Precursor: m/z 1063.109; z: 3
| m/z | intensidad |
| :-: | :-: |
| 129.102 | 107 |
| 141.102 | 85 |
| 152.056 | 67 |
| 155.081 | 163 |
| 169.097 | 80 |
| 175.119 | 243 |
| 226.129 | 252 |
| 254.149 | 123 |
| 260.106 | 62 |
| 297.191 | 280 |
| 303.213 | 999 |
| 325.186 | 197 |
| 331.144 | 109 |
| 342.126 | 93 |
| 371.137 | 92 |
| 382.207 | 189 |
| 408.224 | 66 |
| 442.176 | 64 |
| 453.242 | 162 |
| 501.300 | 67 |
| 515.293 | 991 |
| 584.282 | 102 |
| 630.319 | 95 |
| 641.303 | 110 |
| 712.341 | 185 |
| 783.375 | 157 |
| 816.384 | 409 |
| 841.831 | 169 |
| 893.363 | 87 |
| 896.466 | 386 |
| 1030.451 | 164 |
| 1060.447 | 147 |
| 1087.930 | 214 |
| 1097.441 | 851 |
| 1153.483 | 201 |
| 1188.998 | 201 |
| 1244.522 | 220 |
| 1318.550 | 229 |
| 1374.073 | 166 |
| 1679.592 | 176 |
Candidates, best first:
1) APGVQMQAIPEDAVHEDS(+79.97)GDEDGEDPDKR: 99%
Monoisotopic mass: 3186.3085 Da
Bonds covered: 13 of 28
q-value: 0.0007
From protein: Histone deacetylase 2 (HDAC2, Q92769)
Protein positions: 377-405
Neutral mass: 3186.305 Da
Termini: one end was not made by the enzyme
Order not fixed by the main ion series: A1-P2, G3-V4, P10-D20, E21-D22, G23-E24, P26-D27
Peak annotations:
mz,ion
141.102,a2
155.081,int(PG)
169.097,b2
175.119,y1
254.149,int(PGV)
260.106,int(QM)
297.191,a4
303.213,y2
325.186,b4
331.144,int(MQA)
342.126,int(PED)
382.207,int(PGVQ)
453.242,b5
515.293,y4
584.282,b6
630.319,y5
641.303,int(PGVQMQ)
712.341,b7
783.375,b8
816.384,y7
841.831,y15-H3PO4(2+)
896.466,b9
1030.451,precursor-H3PO4(3+)
1060.447,y9
1097.441,y20-H3PO4(2+)

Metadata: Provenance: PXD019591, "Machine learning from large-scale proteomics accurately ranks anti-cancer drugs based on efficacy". The material is from Homo sapiens. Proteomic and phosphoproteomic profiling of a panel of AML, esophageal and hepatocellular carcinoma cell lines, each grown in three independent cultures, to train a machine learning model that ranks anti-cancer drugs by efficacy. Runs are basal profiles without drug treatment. Experimental condition: material: cancer cell line. Digestion protease: trypsin. Measurements were performed with Q Exactive Plus as the instrument.